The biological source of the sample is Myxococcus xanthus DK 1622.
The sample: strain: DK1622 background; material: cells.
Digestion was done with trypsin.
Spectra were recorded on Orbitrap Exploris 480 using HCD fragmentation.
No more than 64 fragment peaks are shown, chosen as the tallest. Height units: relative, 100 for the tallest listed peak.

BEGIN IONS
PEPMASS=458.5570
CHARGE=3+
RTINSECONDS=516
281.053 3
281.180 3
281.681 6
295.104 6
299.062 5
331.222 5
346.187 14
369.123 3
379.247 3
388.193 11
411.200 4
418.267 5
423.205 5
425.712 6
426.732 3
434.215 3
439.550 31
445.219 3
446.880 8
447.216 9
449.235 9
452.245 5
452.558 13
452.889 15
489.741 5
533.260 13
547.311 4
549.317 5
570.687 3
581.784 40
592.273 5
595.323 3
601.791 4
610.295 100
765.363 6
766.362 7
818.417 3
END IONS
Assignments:
331.22	y2 +RR
425.71	y7++
489.74	y8++ +Q
533.26	y9++ +S
581.78	y10++ +P
388.19	y10+++
610.30	y11++ +G
439.55	y12+++ +P
452.56	precursor-H2O+++
452.89	precursor-H2O+++ M+1
Peptide: GPGPSQYSGPDRR
Posterior probability: 0.99
Molecular formula: C57H88N20O20
Bonds covered: 7 of 12
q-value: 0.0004
Protein match: ATPase (MXAN_3976, Q1D5B7)
Location: 91-103
Organism: Myxococcus xanthus
Precursor neutral mass: 1372.649 Da
Order not shown by the fragments: Y7-D11